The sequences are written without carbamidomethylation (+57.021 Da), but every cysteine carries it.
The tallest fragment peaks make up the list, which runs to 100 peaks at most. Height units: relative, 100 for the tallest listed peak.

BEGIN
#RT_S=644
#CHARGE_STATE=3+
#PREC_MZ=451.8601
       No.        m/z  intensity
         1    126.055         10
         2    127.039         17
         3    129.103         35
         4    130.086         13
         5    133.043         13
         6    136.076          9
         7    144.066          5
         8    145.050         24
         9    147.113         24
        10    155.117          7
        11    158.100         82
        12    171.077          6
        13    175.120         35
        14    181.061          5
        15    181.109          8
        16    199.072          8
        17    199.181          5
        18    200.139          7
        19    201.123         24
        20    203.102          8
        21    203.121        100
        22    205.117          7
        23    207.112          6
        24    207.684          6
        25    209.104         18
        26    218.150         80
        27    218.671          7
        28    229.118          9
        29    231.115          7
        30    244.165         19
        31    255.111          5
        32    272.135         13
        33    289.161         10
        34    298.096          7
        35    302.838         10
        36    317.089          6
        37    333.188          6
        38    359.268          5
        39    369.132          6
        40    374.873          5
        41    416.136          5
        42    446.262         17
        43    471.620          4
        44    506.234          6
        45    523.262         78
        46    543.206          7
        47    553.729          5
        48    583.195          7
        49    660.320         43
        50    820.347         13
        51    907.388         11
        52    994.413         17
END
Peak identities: [(133.043, "Imm-C(cam)"), (136.076, "Imm-Y"), (175.120, "y1"), (203.121, "a2"), (231.115, "b2"), (272.135, "y2-NH3"), (289.161, "y2"), (369.132, "CHA internal"), (506.234, "y4-NH3"), (523.262, "y4"), (660.320, "y5"), (820.347, "y6"), (907.388, "y7"), (994.413, "y8")]
Likeliest peptide: MVESSCHAYNR
Confidence in the match: 0.99
Mods: only the fixed ones; Elemental formula: C54H84N18O19S2; Precursor error: -1.2 ppm; Share of listed intensity explained: 41%; Bonds covered: 8 of 10; Protein match: Formate acetyltransferase (pflB, B4EV98); Residues: 118-128; Organism: Proteus mirabilis; Measured neutral mass: 1352.558 Da

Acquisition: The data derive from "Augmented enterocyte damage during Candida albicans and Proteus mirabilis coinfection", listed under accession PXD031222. The study's record names Candida albicans and Proteus mirabilis HI4320. Experimental condition: strain: HI4320; medium: KBM cell culture medium; treatment: none (unconditioned medium); time: 5 h. The protease used was trypsin. Note that the instrument was Q Exactive HF.